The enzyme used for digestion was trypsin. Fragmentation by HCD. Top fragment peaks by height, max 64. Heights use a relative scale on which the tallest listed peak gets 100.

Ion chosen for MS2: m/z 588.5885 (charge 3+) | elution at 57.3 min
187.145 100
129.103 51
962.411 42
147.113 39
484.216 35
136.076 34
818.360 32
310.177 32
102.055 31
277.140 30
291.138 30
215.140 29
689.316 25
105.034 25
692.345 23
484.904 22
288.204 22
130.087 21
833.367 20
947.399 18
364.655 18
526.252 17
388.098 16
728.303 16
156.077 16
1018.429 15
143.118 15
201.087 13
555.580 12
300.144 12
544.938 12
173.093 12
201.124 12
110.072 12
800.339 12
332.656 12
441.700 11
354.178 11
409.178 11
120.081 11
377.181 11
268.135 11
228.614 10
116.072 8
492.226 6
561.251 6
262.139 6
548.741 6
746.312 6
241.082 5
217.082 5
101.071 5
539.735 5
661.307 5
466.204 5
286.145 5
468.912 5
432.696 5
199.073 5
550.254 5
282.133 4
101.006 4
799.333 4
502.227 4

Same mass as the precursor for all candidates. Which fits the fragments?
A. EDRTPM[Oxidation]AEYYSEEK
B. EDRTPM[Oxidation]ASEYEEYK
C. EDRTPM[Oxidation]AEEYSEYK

Select C (EDRTPM[Oxidation]AEEYSEYK). b and y ion matches: 9 for A, 8 for B and 11 for C.

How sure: very high, 99%
Assigned peaks: y1+ at 147.113, y2+ at 310.177, y4+ at 526.252, y5+ at 689.316, y6+ at 818.360, y7+ at 947.399, y8+ at 1018.429, b4+ at 502.227, b5++ at 300.144, b6+ at 746.312, b7++ at 409.178, y1-H2O+ at 129.103, y1-NH3+ at 130.087, b4-H2O+ at 484.216, b5-H2O++ at 291.138, b6-H2O+ at 728.303, b6-H2O++ at 364.655, b7-H2O+ at 799.333, a1+ at 102.055, a2+ at 217.082, immonium Y at 136.076